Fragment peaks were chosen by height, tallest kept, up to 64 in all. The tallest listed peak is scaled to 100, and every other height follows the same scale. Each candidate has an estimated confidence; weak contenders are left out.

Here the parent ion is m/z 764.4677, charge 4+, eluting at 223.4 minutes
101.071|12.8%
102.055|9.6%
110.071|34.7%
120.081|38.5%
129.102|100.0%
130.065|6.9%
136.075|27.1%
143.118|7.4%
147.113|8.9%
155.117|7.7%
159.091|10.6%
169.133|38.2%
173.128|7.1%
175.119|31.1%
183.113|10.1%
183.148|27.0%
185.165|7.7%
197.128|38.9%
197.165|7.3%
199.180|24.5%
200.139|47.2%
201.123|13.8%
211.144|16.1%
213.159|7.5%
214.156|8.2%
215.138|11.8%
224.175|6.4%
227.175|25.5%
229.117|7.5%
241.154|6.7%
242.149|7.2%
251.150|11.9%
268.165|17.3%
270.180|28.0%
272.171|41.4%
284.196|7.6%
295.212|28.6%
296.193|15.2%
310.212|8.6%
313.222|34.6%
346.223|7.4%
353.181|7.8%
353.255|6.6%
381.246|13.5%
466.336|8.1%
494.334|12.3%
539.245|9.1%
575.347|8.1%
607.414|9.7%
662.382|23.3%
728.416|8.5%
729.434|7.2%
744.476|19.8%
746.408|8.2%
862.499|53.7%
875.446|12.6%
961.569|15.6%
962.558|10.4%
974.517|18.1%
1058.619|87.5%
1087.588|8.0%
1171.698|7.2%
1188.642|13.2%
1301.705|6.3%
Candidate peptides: {"AKLPLGLLLHPFKDLVQLPVVTSSTIVR": "90%"}
PTMs: none
Calculated monoisotopic mass: 3053.8369 Da
Share of listed intensity explained: 62%
Bonds covered: 9 of 27
Protein match: Protein transport protein Sec24A (SEC24A, O95486)
Organism: Homo sapiens
Ions assigned: 101.071 -> immonium Q | 110.071 -> immonium H | 120.081 -> immonium F | 173.128 -> int(VT-CO) | 175.119 -> y1+ | 183.113 -> b2-NH3+ | 183.148 -> int(LP-CO) | 185.165 -> int(LV-CO) | 197.128 -> b4-NH3++ | 199.180 -> int(LL-CO) | 200.139 -> b2+ | 201.123 -> int(VT) | 211.144 -> int(LP) | 213.159 -> int(LV) | 214.156 -> int(QL-CO) | 215.138 -> int(TI) | 227.175 -> int(LL) | 229.117 -> int(DL) | 242.149 -> int(QL) | 251.150 -> int(LH) | 268.165 -> int(PLG) | 284.196 -> int(LGL) | 295.212 -> b3-H2O+ | 296.193 -> b3-NH3+ | 310.212 -> int(LPV) | 313.222 -> b3+ | 381.246 -> int(LPLG) | 494.334 -> int(PLGLL) | 575.347 -> y5+ | 607.414 -> int(PLGLLL) | 662.382 -> y6+ | 746.408 -> y7-NH3+ | 862.499 -> y8+ | 961.569 -> y9+ | 1058.619 -> y10+ | 1171.698 -> y11+

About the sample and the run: Taxonomy: Homo sapiens. Protease used: trypsin. Fragmentation was carried out by HCD.